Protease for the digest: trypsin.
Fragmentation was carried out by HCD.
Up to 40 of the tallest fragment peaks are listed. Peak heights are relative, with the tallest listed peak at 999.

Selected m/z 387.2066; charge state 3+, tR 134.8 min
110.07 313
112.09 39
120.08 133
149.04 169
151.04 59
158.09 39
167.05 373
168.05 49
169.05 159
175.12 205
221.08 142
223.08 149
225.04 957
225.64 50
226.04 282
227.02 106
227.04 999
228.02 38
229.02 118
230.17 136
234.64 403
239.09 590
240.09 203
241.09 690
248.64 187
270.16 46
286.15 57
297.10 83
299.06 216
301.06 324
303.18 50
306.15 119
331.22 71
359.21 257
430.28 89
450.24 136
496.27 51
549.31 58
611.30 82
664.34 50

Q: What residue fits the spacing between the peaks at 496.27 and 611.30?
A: Spacing 115.03 -> aspartate (D), residue mass 115.03.

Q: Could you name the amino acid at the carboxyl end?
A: It is arginine (R).

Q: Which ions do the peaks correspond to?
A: 175.12 [y1]; 303.18 [y2]; 450.24 [y3]; 549.31 [y4]; 664.34 [y5]; 359.21 [b1]; 496.27 [b2]; 248.64 [b2^2+]; 611.30 [b3]; 306.15 [b3^2+]; 158.09 [y1-NH3]; 286.15 [y2-NH3]; 331.22 [a1]; 110.07 [Imm-H]; 112.09 [Imm-R-NH3]; 120.08 [Imm-F]; 230.17 [whole tag]

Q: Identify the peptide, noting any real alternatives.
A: (tmt)-EHDVFQR [99%]

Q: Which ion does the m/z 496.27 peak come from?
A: Assignment for m/z 496.27: b2, i.e. the first 2 residues (EH), charge 1+.

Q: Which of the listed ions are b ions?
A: b1, b2 and b3.